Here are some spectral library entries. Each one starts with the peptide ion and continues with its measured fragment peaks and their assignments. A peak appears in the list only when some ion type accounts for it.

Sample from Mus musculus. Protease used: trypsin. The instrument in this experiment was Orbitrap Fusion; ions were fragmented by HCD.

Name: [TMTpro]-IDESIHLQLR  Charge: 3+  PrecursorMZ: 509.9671
pic 102.0550 / 260 <Imm-E>
pic 110.0713 / 963 <Imm-H>
pic 175.1191 / 341 <y1>
pic 305.2155 / 433 <cleaved tag>
pic 333.7065 / 660 <y5(2+)>
pic 390.3059 / 123 <a1>
pic 416.2622 / 397 <y3>
pic 418.3000 / 299 <b1>
pic 529.3465 / 999 <y4>
pic 533.3271 / 511 <b2>
pic 662.3704 / 431 <b3>
pic 666.4058 / 886 <y5>
pic 721.4084 / 130 <a4>
pic 731.3917 / 184 <b4-H2O>
pic 749.4020 / 629 <b4>
pic 862.4870 / 294 <b5>
pic 866.5225 / 149 <y7>
pic 995.5642 / 152 <y8>
pic 1110.5913 / 381 <y9>
ID confidence: 0.99

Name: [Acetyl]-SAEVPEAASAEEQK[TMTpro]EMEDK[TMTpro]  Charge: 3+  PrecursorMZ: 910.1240
pic 183.0766 / 474 <b2-H2O>
pic 199.1083 / 115 <int PE-CO>
pic 201.0872 / 999 <b2>
pic 227.1031 / 165 <int PE>
pic 298.1402 / 214 <int PEA>
pic 305.2160 / 178 <cleaved tag>
pic 330.1302 / 942 <b3>
pic 369.1781 / 152 <int PEAA>
pic 451.3217 / 432 <y1>
pic 694.3893 / 134 <y6(2+)>
pic 826.4277 / 110 <y4>
pic 878.4425 / 386 <b14-H2O(2+)>
pic 887.4657 / 173 <y9(2+)>
pic 922.9842 / 163 <y10(2+)>
pic 966.4998 / 225 <y11(2+)>
pic 1002.0176 / 137 <y12(2+)>
pic 1037.5376 / 127 <y13(2+)>
pic 1102.0638 / 113 <y14(2+)>
pic 1150.5897 / 543 <y15(2+)>
ID confidence: 0.99

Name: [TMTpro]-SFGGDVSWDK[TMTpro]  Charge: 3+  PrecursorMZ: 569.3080
pic 159.0920 / 582 <Imm-W>
pic 187.1079 / 51 <int VS>
pic 230.0770 / 35 <int GGD>
pic 246.1246 / 117 <int SW-CO>
pic 274.1196 / 67 <int SW>
pic 305.2149 / 98 <cleaved tag>
pic 368.2056 / 124 <y3-NH3(2+)>
pic 377.1493 / 36 <int FGGD>
pic 392.2476 / 98 <b1>
pic 451.3217 / 430 <y1>
pic 539.3173 / 75 <b2>
pic 566.3488 / 688 <y2>
pic 596.3373 / 85 <b3>
pic 653.3606 / 141 <b4>
pic 752.4284 / 149 <y3>
pic 768.3869 / 999 <b5>
pic 839.4592 / 123 <y4>
pic 867.4520 / 76 <b6>
pic 936.4746 / 190 <b7-H2O>
pic 954.4858 / 127 <b7>
ID confidence: 0.99

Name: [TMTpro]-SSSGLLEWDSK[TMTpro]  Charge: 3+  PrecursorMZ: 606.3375
pic 102.0553 / 63 <Imm-E>
pic 159.0921 / 674 <Imm-W>
pic 243.1347 / 82 <int LE>
pic 305.2159 / 128 <cleaved tag>
pic 392.2475 / 60 <b1>
pic 411.7217 / 76 <y4-NH3(2+)>
pic 451.3218 / 384 <y1>
pic 538.3546 / 567 <y2>
pic 566.3126 / 59 <b3>
pic 623.3342 / 649 <b4>
pic 635.3726 / 69 <y3-H2O>
pic 653.3810 / 483 <y3>
pic 708.4225 / 238 <a5>
pic 736.4178 / 999 <b5>
pic 839.4584 / 173 <y4>
pic 849.5029 / 303 <b6>
pic 968.4996 / 58 <y5>
pic 978.5442 / 356 <b7>
ID confidence: 0.99

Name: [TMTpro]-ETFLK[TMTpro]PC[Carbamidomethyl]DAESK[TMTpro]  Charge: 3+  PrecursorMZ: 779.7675
pic 120.0811 / 396 <Imm-F>
pic 305.2158 / 663 <cleaved tag>
pic 434.2581 / 327 <b1>
pic 451.3212 / 873 <y1>
pic 538.3552 / 518 <y2>
pic 614.3867 / 441 <b5(2+)>
pic 682.3770 / 418 <b3>
pic 738.4333 / 293 <y4>
pic 795.4564 / 515 <b4>
pic 952.5261 / 227 <y11(2+)>
pic 1110.5457 / 999 <y7>
ID confidence: 0.99